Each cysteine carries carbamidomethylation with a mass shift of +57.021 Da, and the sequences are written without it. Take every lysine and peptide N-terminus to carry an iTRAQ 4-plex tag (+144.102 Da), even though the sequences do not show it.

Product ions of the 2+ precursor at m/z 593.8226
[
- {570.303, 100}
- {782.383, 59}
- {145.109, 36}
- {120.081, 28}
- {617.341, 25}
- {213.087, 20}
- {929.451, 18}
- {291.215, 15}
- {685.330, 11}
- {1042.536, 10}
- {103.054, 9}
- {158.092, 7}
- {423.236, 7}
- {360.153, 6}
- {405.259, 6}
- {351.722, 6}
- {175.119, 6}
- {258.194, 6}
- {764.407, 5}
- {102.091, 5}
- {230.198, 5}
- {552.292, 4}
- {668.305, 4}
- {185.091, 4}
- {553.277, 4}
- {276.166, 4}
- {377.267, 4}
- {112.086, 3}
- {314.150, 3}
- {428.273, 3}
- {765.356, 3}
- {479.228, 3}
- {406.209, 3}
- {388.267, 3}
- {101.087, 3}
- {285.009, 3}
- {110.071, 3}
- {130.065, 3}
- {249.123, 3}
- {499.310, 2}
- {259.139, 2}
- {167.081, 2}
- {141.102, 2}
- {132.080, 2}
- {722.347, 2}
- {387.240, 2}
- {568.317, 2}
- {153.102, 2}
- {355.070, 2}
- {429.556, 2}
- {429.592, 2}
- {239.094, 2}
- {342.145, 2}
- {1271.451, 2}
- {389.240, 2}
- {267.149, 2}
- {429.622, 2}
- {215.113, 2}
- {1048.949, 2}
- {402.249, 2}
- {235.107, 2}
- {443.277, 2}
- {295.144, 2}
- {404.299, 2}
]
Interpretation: LFPDFFTR
Match probability: 99%
Could also be: none
Formula: C56[13C]3H83N12[15N]O13
Theoretical neutral mass: 1185.6304 Da
From protein: Myeloblastin (PRTN3, P24158)
Species: Homo sapiens
Measured neutral mass: 1185.631 Da
Order not shown by the fragments: none
Assigned peaks:
ion	m/z
y4	570.303
y6	782.383
intact tag	145.109
imm. F	120.081
b4	617.341
int PD	213.087
y7	929.451
y5	685.330
y1-NH3	158.092
y3	423.236
int FPD	360.153
b2	405.259
y1	175.119
b1	258.194
b5	764.407
a1	230.198
y4-H2O	552.292
y5-NH3	668.305
int PD-CO	185.091
y4-NH3	553.277
y2	276.166
a2	377.267
imm. R-NH3	112.086
y6-NH3	765.356
y3-NH3	406.209
int FT	249.123
y2-NH3	259.139
int FF-CO	267.149
int FF	295.144

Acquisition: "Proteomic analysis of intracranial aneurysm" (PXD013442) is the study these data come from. The sample was taken from Homo sapiens. The sample: material: brain vessel tissue; groups in itraq mix: control and three intracranial aneurysm subgroups (pooled). Protease: trypsin. The instrument was LTQ Orbitrap, and the fragmentation method was HCD.